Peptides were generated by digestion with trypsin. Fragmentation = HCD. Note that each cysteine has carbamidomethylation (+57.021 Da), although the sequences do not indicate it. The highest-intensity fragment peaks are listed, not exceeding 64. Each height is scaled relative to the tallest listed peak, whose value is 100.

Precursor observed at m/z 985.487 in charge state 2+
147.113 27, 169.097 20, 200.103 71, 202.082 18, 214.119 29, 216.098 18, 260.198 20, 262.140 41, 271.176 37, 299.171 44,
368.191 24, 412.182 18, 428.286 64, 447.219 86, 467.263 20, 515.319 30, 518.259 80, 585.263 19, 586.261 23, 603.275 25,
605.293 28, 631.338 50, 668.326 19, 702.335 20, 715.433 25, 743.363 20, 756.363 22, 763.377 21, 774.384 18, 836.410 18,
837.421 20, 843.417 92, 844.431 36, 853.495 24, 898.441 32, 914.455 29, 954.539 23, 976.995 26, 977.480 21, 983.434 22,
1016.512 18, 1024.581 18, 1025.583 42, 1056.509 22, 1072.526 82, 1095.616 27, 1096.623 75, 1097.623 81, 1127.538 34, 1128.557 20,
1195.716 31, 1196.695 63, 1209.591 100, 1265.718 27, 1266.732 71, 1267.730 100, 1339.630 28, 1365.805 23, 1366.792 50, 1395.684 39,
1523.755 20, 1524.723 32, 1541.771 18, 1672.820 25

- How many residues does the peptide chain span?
  A total of 20 residues.

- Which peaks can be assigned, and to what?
  147.113: y1+ | 262.140: y2+ | 447.219: y4+ | 518.259: y5+ | 631.338: y6+ | 843.417: y8+ | 914.455: y9+ | 1072.526: y11+ | 1209.591: y12+ | 605.293: y12++ | 1395.684: y14+ | 1524.723: y15+ | 836.410: y16++ | 200.103: b3+ | 299.171: b4+ | 898.441: b9+ | 1056.509: b11+ | 1127.538: b12+ | 1339.630: b14+ | 1523.755: b16+ | 743.363: b8-H2O+ | 271.176: a4+ | 169.097: internal AP

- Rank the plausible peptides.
  GAAVFESVHGTAPDIAGQDK 99%
Likely interfering peptide: VNSSSQVAVAATHSLSPALK, 2+, precursor 984.03. Ions: 214.119: b2+ | 260.198: y2+ | 428.286: y4+ | 515.319: y5+ | 603.275: b6+ | 715.433: y7+ | 1024.581: y10+ | 1095.616: y11+ | 1265.718: y13+